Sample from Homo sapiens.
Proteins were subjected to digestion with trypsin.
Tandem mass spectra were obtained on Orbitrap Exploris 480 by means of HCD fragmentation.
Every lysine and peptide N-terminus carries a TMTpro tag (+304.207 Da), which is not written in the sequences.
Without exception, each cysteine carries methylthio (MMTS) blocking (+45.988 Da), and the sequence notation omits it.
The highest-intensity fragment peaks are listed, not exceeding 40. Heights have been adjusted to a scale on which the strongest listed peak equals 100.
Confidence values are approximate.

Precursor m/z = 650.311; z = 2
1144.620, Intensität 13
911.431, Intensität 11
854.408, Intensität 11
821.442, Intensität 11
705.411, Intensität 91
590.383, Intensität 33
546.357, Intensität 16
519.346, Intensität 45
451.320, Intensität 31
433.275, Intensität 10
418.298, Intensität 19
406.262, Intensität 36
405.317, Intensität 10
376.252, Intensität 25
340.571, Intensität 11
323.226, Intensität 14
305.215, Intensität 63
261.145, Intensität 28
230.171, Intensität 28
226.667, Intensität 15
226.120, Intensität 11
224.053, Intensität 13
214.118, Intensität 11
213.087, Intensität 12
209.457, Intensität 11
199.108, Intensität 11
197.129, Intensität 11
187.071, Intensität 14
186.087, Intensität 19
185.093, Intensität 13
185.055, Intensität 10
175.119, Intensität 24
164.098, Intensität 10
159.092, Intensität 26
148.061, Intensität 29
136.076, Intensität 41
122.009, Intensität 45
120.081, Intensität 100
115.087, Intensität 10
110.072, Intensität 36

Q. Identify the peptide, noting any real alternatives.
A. TIADCGQLE (confident, 99%)

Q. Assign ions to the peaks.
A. {"148.061": "y1", "261.145": "y2", "406.262": "b1", "519.346": "b2", "590.383": "b3", "705.411": "b4", "854.408": "b5", "911.431": "b6", "305.215": "intact tag"}

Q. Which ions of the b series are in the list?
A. b1, b2, b3, b4, b5 and b6.

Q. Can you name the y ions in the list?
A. y1 and y2.

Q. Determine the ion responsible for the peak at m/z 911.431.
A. For m/z 911.431, the assignment is b6: the first 6 residues (TIADCG), charge 1+.

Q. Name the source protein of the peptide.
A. Peptidyl-prolyl cis-trans isomerase A (PPIA, P62937), residues 157 to 165.